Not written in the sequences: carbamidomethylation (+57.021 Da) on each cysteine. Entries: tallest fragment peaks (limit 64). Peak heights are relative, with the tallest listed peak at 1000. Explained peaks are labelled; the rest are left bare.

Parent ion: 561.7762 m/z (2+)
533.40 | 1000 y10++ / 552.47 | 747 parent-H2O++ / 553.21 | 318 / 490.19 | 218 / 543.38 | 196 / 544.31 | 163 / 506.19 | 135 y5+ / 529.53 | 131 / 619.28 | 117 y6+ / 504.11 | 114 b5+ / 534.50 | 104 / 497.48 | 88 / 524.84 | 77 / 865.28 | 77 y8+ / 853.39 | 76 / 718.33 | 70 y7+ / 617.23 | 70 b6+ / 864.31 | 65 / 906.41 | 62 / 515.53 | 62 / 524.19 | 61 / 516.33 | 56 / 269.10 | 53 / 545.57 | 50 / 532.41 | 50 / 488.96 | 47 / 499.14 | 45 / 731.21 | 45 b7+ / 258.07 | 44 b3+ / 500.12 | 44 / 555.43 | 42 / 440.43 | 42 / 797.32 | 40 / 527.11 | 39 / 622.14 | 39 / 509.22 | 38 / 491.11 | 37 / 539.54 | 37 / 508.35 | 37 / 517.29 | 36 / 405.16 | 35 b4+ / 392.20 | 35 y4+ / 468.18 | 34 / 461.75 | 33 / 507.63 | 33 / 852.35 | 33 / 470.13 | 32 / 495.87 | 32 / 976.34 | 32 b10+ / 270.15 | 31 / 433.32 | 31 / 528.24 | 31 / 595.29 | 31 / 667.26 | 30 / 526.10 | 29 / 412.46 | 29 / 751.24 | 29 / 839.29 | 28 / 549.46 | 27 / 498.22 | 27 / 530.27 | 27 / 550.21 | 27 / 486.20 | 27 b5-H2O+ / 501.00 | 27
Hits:
- GAEM[+15.9949]VINTSGK [0.99]
Chemical formula: C45H79N13O18S
Monoisotopic mass: 1121.5387 Da
Precursor mass error: -0.7 ppm
Bonds covered: 7 of 10

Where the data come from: Recorded for this sample: run type: standard; material: synthetic tryptic peptide pool. Setup: Orbitrap Fusion ETD, CID. The fragment scans are low resolution (about ±0.5 m/z). No biological sample was used; the peptides were synthesised.